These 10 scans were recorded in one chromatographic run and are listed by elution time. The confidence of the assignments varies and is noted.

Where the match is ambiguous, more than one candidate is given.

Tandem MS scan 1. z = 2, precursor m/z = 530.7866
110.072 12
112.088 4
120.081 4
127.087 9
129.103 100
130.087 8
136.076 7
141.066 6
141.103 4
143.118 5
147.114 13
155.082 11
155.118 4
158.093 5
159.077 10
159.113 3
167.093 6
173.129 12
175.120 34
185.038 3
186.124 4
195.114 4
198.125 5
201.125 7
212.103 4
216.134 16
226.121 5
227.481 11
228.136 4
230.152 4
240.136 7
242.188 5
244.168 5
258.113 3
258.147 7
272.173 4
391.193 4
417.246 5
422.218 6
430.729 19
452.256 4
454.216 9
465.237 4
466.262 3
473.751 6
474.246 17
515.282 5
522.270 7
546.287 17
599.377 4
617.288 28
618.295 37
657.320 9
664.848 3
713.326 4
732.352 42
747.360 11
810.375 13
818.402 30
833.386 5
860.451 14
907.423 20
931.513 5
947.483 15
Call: LSKE(+57.02)EIER, probability 75%; alternatively something else, probability 25%
Annotation:
110.072 12 unassigned
112.088 4 Imm-R-NH3
120.081 4 unassigned
127.087 9 unassigned
129.103 100 unassigned
130.087 8 unassigned
136.076 7 unassigned
141.066 6 unassigned
141.103 4 unassigned
143.118 5 unassigned
147.114 13 unassigned
155.082 11 unassigned
155.118 4 unassigned
158.093 5 y1-NH3
159.077 10 unassigned
159.113 3 unassigned
167.093 6 unassigned
173.129 12 a2
175.120 34 y1
185.038 3 unassigned
186.124 4 unassigned
195.114 4 unassigned
198.125 5 unassigned
201.125 7 b2
212.103 4 unassigned
216.134 16 unassigned
226.121 5 unassigned
227.481 11 unassigned
228.136 4 unassigned
230.152 4 unassigned
240.136 7 unassigned
242.188 5 unassigned
244.168 5 unassigned
258.113 3 unassigned
258.147 7 b4²⁺
272.173 4 unassigned
391.193 4 unassigned
417.246 5 y3
422.218 6 y6-NH3²⁺
430.729 19 y6²⁺
452.256 4 unassigned
454.216 9 unassigned
465.237 4 y7-H2O²⁺
466.262 3 unassigned
473.751 6 unassigned
474.246 17 y7²⁺
515.282 5 b4
522.270 7 prec-NH3²⁺
546.287 17 y4
599.377 4 unassigned
617.288 28 unassigned
618.295 37 unassigned
657.320 9 unassigned
664.848 3 unassigned
713.326 4 unassigned
732.352 42 y5
747.360 11 unassigned
810.375 13 unassigned
818.402 30 unassigned
833.386 5 unassigned
860.451 14 y6
907.423 20 unassigned
931.513 5 unassigned
947.483 15 y7

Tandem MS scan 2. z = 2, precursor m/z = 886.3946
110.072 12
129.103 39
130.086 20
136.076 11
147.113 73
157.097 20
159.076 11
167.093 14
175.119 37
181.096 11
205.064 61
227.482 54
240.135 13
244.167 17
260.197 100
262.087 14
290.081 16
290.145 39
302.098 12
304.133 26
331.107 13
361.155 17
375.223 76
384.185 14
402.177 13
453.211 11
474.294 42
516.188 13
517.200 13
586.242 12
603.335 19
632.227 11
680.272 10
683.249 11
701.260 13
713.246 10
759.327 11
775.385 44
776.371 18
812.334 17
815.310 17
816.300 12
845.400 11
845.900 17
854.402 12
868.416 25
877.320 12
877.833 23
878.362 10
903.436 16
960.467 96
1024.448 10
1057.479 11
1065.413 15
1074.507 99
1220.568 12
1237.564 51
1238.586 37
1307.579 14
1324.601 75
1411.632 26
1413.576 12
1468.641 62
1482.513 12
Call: VGM(+15.99)GSSYNGQD(+57.02)EVDIK, probability 70%; alternatively something else, probability 30%
Annotation:
110.072 12 unassigned
129.103 39 a2
130.086 20 y1-NH3
136.076 11 Imm-Y
147.113 73 y1
157.097 20 b2
159.076 11 unassigned
167.093 14 unassigned
175.119 37 unassigned
181.096 11 unassigned
205.064 61 internal-GM(+15.99)
227.482 54 unassigned
240.135 13 b3-CH4SO
244.167 17 unassigned
260.197 100 y2
262.087 14 internal-GM(+15.99)G
290.081 16 unassigned
290.145 39 unassigned
302.098 12 internal-D(+57.02)E
304.133 26 b3
331.107 13 unassigned
361.155 17 b4
375.223 76 y3
384.185 14 unassigned
402.177 13 unassigned
453.211 11 unassigned
474.294 42 y4
516.188 13 unassigned
517.200 13 unassigned
586.242 12 unassigned
603.335 19 y5
632.227 11 unassigned
680.272 10 b7-H2O
683.249 11 unassigned
701.260 13 unassigned
713.246 10 unassigned
759.327 11 unassigned
775.385 44 y6
776.371 18 unassigned
812.334 17 b8
815.310 17 unassigned
816.300 12 unassigned
845.400 11 unassigned
845.900 17 unassigned
854.402 12 prec-CH4SO²⁺
868.416 25 unassigned
877.320 12 unassigned
877.833 23 unassigned
878.362 10 unassigned
903.436 16 y7
960.467 96 y8
1024.448 10 unassigned
1057.479 11 y9-NH3
1065.413 15 unassigned
1074.507 99 y9
1220.568 12 unassigned
1237.564 51 y10
1238.586 37 unassigned
1307.579 14 y11-NH3
1324.601 75 y11
1411.632 26 y12
1413.576 12 unassigned
1468.641 62 y13
1482.513 12 unassigned

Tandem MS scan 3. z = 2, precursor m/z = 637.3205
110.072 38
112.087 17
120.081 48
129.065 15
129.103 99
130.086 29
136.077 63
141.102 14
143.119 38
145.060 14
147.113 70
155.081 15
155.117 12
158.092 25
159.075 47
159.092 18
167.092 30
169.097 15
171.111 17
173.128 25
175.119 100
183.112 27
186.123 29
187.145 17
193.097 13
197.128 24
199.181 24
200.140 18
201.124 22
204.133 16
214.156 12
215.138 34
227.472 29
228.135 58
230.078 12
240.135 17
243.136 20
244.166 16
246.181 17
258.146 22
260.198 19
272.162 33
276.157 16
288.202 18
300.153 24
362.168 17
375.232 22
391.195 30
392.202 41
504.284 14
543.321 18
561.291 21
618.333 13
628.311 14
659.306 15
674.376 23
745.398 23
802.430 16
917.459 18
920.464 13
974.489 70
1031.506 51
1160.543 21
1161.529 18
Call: LENDQIE(+57.02)SLR, probability 75%; alternatively something else, probability 25%
Annotation:
110.072 38 unassigned
112.087 17 Imm-R-NH3
120.081 48 unassigned
129.065 15 unassigned
129.103 99 unassigned
130.086 29 unassigned
136.077 63 unassigned
141.102 14 unassigned
143.119 38 unassigned
145.060 14 unassigned
147.113 70 unassigned
155.081 15 unassigned
155.117 12 unassigned
158.092 25 y1-NH3
159.075 47 unassigned
159.092 18 unassigned
167.092 30 unassigned
169.097 15 unassigned
171.111 17 unassigned
173.128 25 unassigned
175.119 100 y1
183.112 27 unassigned
186.123 29 unassigned
187.145 17 unassigned
193.097 13 unassigned
197.128 24 unassigned
199.181 24 unassigned
200.140 18 unassigned
201.124 22 unassigned
204.133 16 unassigned
214.156 12 unassigned
215.138 34 a2
227.472 29 unassigned
228.135 58 unassigned
230.078 12 unassigned
240.135 17 unassigned
243.136 20 b2
244.166 16 unassigned
246.181 17 unassigned
258.146 22 unassigned
260.198 19 unassigned
272.162 33 unassigned
276.157 16 unassigned
288.202 18 y2
300.153 24 unassigned
362.168 17 unassigned
375.232 22 y3
391.195 30 unassigned
392.202 41 unassigned
504.284 14 unassigned
543.321 18 unassigned
561.291 21 y4
618.333 13 unassigned
628.311 14 prec-H2O²⁺
659.306 15 unassigned
674.376 23 y5
745.398 23 unassigned
802.430 16 y6
917.459 18 y7
920.464 13 unassigned
974.489 70 unassigned
1031.506 51 y8
1160.543 21 y9
1161.529 18 unassigned

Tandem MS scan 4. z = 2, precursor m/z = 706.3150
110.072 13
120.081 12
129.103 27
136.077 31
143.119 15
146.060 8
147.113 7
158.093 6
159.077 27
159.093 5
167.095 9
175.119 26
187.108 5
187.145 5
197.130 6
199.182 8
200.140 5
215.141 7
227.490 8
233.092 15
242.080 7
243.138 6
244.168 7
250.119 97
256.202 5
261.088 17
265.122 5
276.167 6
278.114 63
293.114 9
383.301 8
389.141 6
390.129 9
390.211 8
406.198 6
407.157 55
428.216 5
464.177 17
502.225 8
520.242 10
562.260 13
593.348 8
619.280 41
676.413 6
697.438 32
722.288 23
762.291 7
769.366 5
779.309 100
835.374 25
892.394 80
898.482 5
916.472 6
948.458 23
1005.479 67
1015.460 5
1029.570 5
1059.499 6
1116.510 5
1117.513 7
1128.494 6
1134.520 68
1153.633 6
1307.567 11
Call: NYELLC(+57.02)GD(+57.02)NTR, probability 90%
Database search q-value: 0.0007 | Organism: Bos taurus
Annotation:
110.072 13 unassigned
120.081 12 unassigned
129.103 27 unassigned
136.077 31 Imm-Y
143.119 15 unassigned
146.060 8 unassigned
147.113 7 unassigned
158.093 6 y1-NH3
159.077 27 unassigned
159.093 5 unassigned
167.095 9 unassigned
175.119 26 y1
187.108 5 unassigned
187.145 5 unassigned
197.130 6 unassigned
199.182 8 unassigned
200.140 5 unassigned
215.141 7 unassigned
227.490 8 unassigned
233.092 15 unassigned
242.080 7 unassigned
243.138 6 unassigned
244.168 7 unassigned
250.119 97 a2
256.202 5 unassigned
261.088 17 b2-NH3
265.122 5 unassigned
276.167 6 y2
278.114 63 b2
293.114 9 internal-YE
383.301 8 unassigned
389.141 6 unassigned
390.129 9 b3-NH3
390.211 8 y3
406.198 6 internal-YEL
407.157 55 b3
428.216 5 unassigned
464.177 17 unassigned
502.225 8 b4-H2O
520.242 10 b4
562.260 13 y4
593.348 8 unassigned
619.280 41 y5
676.413 6 unassigned
697.438 32 unassigned
722.288 23 unassigned
762.291 7 y6-NH3
769.366 5 unassigned
779.309 100 y6
835.374 25 unassigned
892.394 80 y7
898.482 5 unassigned
916.472 6 unassigned
948.458 23 unassigned
1005.479 67 y8
1015.460 5 unassigned
1029.570 5 unassigned
1059.499 6 unassigned
1116.510 5 y9-H2O
1117.513 7 y9-H2O 13C
1128.494 6 unassigned
1134.520 68 y9
1153.633 6 unassigned
1307.567 11 unassigned

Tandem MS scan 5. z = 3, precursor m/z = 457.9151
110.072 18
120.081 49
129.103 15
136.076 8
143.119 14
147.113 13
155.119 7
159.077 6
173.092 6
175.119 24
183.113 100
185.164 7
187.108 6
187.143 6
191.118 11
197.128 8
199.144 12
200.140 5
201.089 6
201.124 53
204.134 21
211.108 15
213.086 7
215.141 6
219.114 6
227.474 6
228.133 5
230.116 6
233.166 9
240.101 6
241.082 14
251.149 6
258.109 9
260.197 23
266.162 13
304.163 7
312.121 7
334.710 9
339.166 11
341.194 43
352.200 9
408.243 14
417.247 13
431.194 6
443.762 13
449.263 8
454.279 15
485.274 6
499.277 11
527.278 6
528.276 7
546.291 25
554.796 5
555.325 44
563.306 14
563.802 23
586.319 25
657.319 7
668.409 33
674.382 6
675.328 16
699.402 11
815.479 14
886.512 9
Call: EVQEAFLTLH(+57.02)K, probability 75%; alternatively something else, probability 25%
Annotation:
110.072 18 Imm-H
120.081 49 Imm-F
129.103 15 y1-H2O
136.076 8 unassigned
143.119 14 unassigned
147.113 13 y1
155.119 7 unassigned
159.077 6 unassigned
173.092 6 internal-EA-CO
175.119 24 unassigned
183.113 100 unassigned
185.164 7 unassigned
187.108 6 unassigned
187.143 6 internal-LT-CO
191.118 11 internal-AF-CO
197.128 8 internal-LT-H2O
199.144 12 unassigned
200.140 5 internal-VQ-CO
201.089 6 internal-EA
201.124 53 a2
204.134 21 unassigned
211.108 15 b2-H2O
213.086 7 unassigned
215.141 6 internal-LT
219.114 6 internal-AF
227.474 6 unassigned
228.133 5 internal-VQ
230.116 6 internal-QE-CO
233.166 9 unassigned
240.101 6 unassigned
241.082 14 unassigned
251.149 6 unassigned
258.109 9 internal-QE
260.197 23 unassigned
266.162 13 unassigned
304.163 7 unassigned
312.121 7 unassigned
334.710 9 y5²⁺
339.166 11 b3-H2O
341.194 43 y2
352.200 9 unassigned
408.243 14 y6²⁺
417.247 13 unassigned
431.194 6 unassigned
443.762 13 y7²⁺
449.263 8 unassigned
454.279 15 y3
485.274 6 unassigned
499.277 11 y8-H2O²⁺
527.278 6 unassigned
528.276 7 unassigned
546.291 25 unassigned
554.796 5 unassigned
555.325 44 y4
563.306 14 y9-H2O²⁺
563.802 23 y9-NH3²⁺
586.319 25 unassigned
657.319 7 unassigned
668.409 33 y5
674.382 6 unassigned
675.328 16 unassigned
699.402 11 unassigned
815.479 14 y6
886.512 9 y7

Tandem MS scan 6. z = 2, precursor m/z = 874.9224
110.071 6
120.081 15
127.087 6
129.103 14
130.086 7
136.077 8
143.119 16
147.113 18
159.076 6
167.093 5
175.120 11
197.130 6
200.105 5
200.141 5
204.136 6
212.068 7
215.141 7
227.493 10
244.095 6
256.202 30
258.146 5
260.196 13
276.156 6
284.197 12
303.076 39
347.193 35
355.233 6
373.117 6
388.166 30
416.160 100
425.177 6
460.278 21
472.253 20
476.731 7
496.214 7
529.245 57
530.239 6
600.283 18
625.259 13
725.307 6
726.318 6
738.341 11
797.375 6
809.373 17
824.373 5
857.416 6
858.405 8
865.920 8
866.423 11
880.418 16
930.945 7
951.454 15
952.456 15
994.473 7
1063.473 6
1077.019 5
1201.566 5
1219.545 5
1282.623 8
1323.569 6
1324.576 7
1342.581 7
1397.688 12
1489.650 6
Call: ELAQQVQQVADD(+57.02)YGK, probability 20%; alternatively ELAQQVQQVAD(+57.02)DYGK, probability 20%; alternatively something else, probability 60%
Annotation for the first candidate:
110.071 6 unassigned
120.081 15 unassigned
127.087 6 unassigned
129.103 14 y1-H2O
130.086 7 y1-NH3
136.077 8 Imm-Y
143.119 16 unassigned
147.113 18 y1
159.076 6 unassigned
167.093 5 unassigned
175.120 11 unassigned
197.130 6 unassigned
200.105 5 unassigned
200.141 5 unassigned
204.136 6 y2
212.068 7 unassigned
215.141 7 a2
227.493 10 unassigned
244.095 6 unassigned
256.202 30 unassigned
258.146 5 unassigned
260.196 13 unassigned
276.156 6 unassigned
284.197 12 unassigned
303.076 39 unassigned
347.193 35 unassigned
355.233 6 unassigned
373.117 6 unassigned
388.166 30 unassigned
416.160 100 unassigned
425.177 6 unassigned
460.278 21 unassigned
472.253 20 unassigned
476.731 7 y8²⁺
496.214 7 unassigned
529.245 57 unassigned
530.239 6 unassigned
600.283 18 unassigned
625.259 13 unassigned
725.307 6 y6
726.318 6 unassigned
738.341 11 unassigned
797.375 6 unassigned
809.373 17 unassigned
824.373 5 y7
857.416 6 unassigned
858.405 8 unassigned
865.920 8 prec-H2O²⁺
866.423 11 prec-NH3²⁺
880.418 16 unassigned
930.945 7 unassigned
951.454 15 unassigned
952.456 15 y8
994.473 7 unassigned
1063.473 6 y9-NH3
1077.019 5 unassigned
1201.566 5 unassigned
1219.545 5 unassigned
1282.623 8 unassigned
1323.569 6 unassigned
1324.576 7 unassigned
1342.581 7 unassigned
1397.688 12 unassigned
1489.650 6 unassigned

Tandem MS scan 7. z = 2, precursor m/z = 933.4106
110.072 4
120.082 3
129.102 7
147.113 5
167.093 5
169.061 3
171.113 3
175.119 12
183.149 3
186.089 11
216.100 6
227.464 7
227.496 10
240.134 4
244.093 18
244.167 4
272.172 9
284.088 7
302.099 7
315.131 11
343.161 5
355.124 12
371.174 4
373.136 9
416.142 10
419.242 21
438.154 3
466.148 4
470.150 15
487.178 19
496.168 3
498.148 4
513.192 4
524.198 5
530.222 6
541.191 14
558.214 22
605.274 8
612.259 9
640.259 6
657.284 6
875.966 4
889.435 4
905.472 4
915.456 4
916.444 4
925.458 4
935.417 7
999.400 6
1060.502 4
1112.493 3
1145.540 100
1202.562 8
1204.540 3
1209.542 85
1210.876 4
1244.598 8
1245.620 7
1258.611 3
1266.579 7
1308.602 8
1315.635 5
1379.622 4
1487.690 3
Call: ANED(+57.02)AVPLC(+57.02)M(+15.99)SADFPR, probability 70%; alternatively ANE(+57.02)DAVPLC(+57.02)M(+15.99)SADFPR, probability 5%; alternatively something else, probability 25%
Annotation for the first candidate:
110.072 4 unassigned
120.082 3 Imm-F
129.102 7 unassigned
147.113 5 unassigned
167.093 5 unassigned
169.061 3 b2-NH3
171.113 3 internal-AV
175.119 12 y1
183.149 3 unassigned
186.089 11 b2
216.100 6 internal-NE-CO
227.464 7 unassigned
227.496 10 unassigned
240.134 4 unassigned
244.093 18 internal-NE
244.167 4 unassigned
272.172 9 y2
284.088 7 internal-ED(+57.02)-H2O
302.099 7 internal-ED(+57.02)
315.131 11 b3
343.161 5 internal-D(+57.02)AV
355.124 12 internal-ED(+57.02)A-H2O
371.174 4 internal-PLC(+57.02)
373.136 9 internal-ED(+57.02)A
416.142 10 internal-NED(+57.02)
419.242 21 y3
438.154 3 unassigned
466.148 4 unassigned
470.150 15 b4-NH3
487.178 19 b4
496.168 3 unassigned
498.148 4 unassigned
513.192 4 unassigned
524.198 5 unassigned
530.222 6 a5
541.191 14 b5-NH3
558.214 22 b5
605.274 8 y10²⁺
612.259 9 unassigned
640.259 6 b6-NH3
657.284 6 b6
875.966 4 unassigned
889.435 4 unassigned
905.472 4 unassigned
915.456 4 unassigned
916.444 4 unassigned
925.458 4 unassigned
935.417 7 unassigned
999.400 6 y8
1060.502 4 unassigned
1112.493 3 y9
1145.540 100 y10-CH4SO
1202.562 8 unassigned
1204.540 3 unassigned
1209.542 85 y10
1210.876 4 unassigned
1244.598 8 unassigned
1245.620 7 unassigned
1258.611 3 unassigned
1266.579 7 unassigned
1308.602 8 y11
1315.635 5 unassigned
1379.622 4 unassigned
1487.690 3 y13-CH4SO

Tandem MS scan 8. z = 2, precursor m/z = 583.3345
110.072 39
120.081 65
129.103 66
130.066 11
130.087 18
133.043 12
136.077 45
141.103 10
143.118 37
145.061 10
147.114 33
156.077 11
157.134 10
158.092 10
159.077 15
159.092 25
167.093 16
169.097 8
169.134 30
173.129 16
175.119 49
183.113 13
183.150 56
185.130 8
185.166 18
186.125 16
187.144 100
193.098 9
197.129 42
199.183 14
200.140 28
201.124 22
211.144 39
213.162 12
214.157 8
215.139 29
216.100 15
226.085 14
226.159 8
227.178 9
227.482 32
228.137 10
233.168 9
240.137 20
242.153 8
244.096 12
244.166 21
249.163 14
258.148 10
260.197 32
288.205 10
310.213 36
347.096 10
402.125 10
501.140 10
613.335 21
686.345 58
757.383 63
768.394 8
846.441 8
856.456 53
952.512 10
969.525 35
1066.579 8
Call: VPLVAPED(+57.02)LR, probability 45%; alternatively VPLVAPE(+57.02)DLR, probability 30%; alternatively something else, probability 25%
Annotation for the first candidate:
110.072 39 unassigned
120.081 65 unassigned
129.103 66 unassigned
130.066 11 unassigned
130.087 18 unassigned
133.043 12 unassigned
136.077 45 unassigned
141.103 10 unassigned
143.118 37 unassigned
145.061 10 unassigned
147.114 33 unassigned
156.077 11 unassigned
157.134 10 unassigned
158.092 10 y1-NH3
159.077 15 unassigned
159.092 25 unassigned
167.093 16 unassigned
169.097 8 unassigned
169.134 30 a2
173.129 16 unassigned
175.119 49 y1
183.113 13 unassigned
183.150 56 unassigned
185.130 8 unassigned
185.166 18 unassigned
186.125 16 unassigned
187.144 100 unassigned
193.098 9 unassigned
197.129 42 b2
199.183 14 unassigned
200.140 28 unassigned
201.124 22 unassigned
211.144 39 unassigned
213.162 12 unassigned
214.157 8 unassigned
215.139 29 unassigned
216.100 15 unassigned
226.085 14 unassigned
226.159 8 unassigned
227.178 9 unassigned
227.482 32 unassigned
228.137 10 unassigned
233.168 9 unassigned
240.137 20 unassigned
242.153 8 unassigned
244.096 12 unassigned
244.166 21 unassigned
249.163 14 unassigned
258.148 10 unassigned
260.197 32 unassigned
288.205 10 y2
310.213 36 b3
347.096 10 unassigned
402.125 10 unassigned
501.140 10 unassigned
613.335 21 unassigned
686.345 58 y5
757.383 63 y6
768.394 8 unassigned
846.441 8 unassigned
856.456 53 y7
952.512 10 y8-NH3
969.525 35 y8
1066.579 8 y9

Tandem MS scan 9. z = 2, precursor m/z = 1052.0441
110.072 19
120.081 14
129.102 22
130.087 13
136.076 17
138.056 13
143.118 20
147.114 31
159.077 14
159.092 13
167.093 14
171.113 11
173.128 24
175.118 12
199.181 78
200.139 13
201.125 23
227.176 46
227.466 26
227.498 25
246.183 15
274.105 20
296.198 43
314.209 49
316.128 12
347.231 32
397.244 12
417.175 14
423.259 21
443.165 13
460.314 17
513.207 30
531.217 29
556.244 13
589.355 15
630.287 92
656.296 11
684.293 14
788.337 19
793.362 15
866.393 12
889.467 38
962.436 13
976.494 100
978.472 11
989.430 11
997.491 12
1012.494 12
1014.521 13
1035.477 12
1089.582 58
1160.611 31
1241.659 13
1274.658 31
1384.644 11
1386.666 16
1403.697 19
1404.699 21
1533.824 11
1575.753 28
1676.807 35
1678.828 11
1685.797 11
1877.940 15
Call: LISLTD(+57.02)ENALSGNEELTVK, probability 85%; alternatively something else, probability 15%
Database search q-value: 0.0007 | Organism: Homo sapiens
Annotation:
110.072 19 unassigned
120.081 14 unassigned
129.102 22 y1-H2O
130.087 13 y1-NH3
136.076 17 unassigned
138.056 13 unassigned
143.118 20 unassigned
147.114 31 y1
159.077 14 unassigned
159.092 13 unassigned
167.093 14 unassigned
171.113 11 unassigned
173.128 24 internal-IS-CO
175.118 12 unassigned
199.181 78 a2
200.139 13 unassigned
201.125 23 internal-IS
227.176 46 b2
227.466 26 unassigned
227.498 25 unassigned
246.183 15 y2
274.105 20 internal-TD(+57.02)
296.198 43 b3-H2O
314.209 49 b3
316.128 12 unassigned
347.231 32 y3
397.244 12 unassigned
417.175 14 unassigned
423.259 21 unassigned
443.165 13 unassigned
460.314 17 y4
513.207 30 unassigned
531.217 29 unassigned
556.244 13 unassigned
589.355 15 y5
630.287 92 unassigned
656.296 11 unassigned
684.293 14 unassigned
788.337 19 unassigned
793.362 15 unassigned
866.393 12 unassigned
889.467 38 y8
962.436 13 unassigned
976.494 100 y9
978.472 11 unassigned
989.430 11 unassigned
997.491 12 b9-NH3
1012.494 12 unassigned
1014.521 13 b9
1035.477 12 unassigned
1089.582 58 y10
1160.611 31 y11
1241.659 13 unassigned
1274.658 31 y12
1384.644 11 unassigned
1386.666 16 y13-NH3
1403.697 19 y13
1404.699 21 y13 13C
1533.824 11 unassigned
1575.753 28 y14
1676.807 35 y15
1678.828 11 unassigned
1685.797 11 unassigned
1877.940 15 unassigned

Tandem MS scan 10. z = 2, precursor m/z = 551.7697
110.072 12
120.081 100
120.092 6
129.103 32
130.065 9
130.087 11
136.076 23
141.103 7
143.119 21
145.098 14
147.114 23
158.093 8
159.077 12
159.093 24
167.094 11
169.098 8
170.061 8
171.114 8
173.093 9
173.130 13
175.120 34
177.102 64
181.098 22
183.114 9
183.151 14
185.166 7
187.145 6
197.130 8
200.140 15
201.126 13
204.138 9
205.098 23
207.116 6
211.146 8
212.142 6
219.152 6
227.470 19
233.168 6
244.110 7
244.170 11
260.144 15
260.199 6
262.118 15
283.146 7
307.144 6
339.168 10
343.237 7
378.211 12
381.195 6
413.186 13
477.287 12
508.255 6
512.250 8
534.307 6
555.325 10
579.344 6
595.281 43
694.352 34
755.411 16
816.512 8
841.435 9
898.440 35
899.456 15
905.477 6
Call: GFGFVSFE(+57.02)R, probability 70%; alternatively something else, probability 30%
Annotation:
110.072 12 unassigned
120.081 100 Imm-F
120.092 6 unassigned
129.103 32 unassigned
130.065 9 unassigned
130.087 11 unassigned
136.076 23 unassigned
141.103 7 unassigned
143.119 21 unassigned
145.098 14 unassigned
147.114 23 unassigned
158.093 8 y1-NH3
159.077 12 unassigned
159.093 24 unassigned
167.094 11 unassigned
169.098 8 unassigned
170.061 8 unassigned
171.114 8 unassigned
173.093 9 unassigned
173.130 13 unassigned
175.120 34 y1
177.102 64 a2
181.098 22 unassigned
183.114 9 unassigned
183.151 14 unassigned
185.166 7 unassigned
187.145 6 unassigned
197.130 8 unassigned
200.140 15 unassigned
201.126 13 unassigned
204.138 9 unassigned
205.098 23 b2
207.116 6 unassigned
211.146 8 unassigned
212.142 6 unassigned
219.152 6 unassigned
227.470 19 unassigned
233.168 6 unassigned
244.110 7 b3-H2O
244.170 11 unassigned
260.144 15 unassigned
260.199 6 unassigned
262.118 15 b3
283.146 7 unassigned
307.144 6 unassigned
339.168 10 y5-NH3²⁺
343.237 7 unassigned
378.211 12 unassigned
381.195 6 unassigned
413.186 13 unassigned
477.287 12 unassigned
508.255 6 b5
512.250 8 unassigned
534.307 6 unassigned
555.325 10 unassigned
579.344 6 unassigned
595.281 43 b6
694.352 34 y5
755.411 16 unassigned
816.512 8 unassigned
841.435 9 unassigned
898.440 35 y7
899.456 15 unassigned
905.477 6 unassigned

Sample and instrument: Organism of origin: Homo sapiens. Proteins were cut into peptides with trypsin. Spectra from Q Exactive HF, fragmentation method HCD.